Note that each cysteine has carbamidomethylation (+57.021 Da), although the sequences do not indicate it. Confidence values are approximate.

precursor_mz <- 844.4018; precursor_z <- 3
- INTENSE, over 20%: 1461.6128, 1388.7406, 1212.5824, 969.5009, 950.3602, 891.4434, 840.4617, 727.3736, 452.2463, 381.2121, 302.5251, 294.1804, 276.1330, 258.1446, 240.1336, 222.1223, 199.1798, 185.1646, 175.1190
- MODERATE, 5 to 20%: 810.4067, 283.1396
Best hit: EKDALDKFQDENEELFQASFK (90%)
PTMs: none
Intensity explained: 62%
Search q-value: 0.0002
Observed mass: 2530.184 Da
Annotation: 240.1336 = b2-H2O, 727.3736 = y6, 969.5009 = y8, 381.2121 = y3, 840.4617 = y7, 294.1804 = y2, 452.2463 = y4, 1212.5824 = y10, 258.1446 = b2, 276.1330 = internal FQ

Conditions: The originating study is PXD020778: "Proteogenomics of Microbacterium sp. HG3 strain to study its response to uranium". Origin (species): Microbacterium sp. The sample: strain: HG3. Proteins were subjected to digestion with trypsin. Note that the instrument was Q Exactive HF.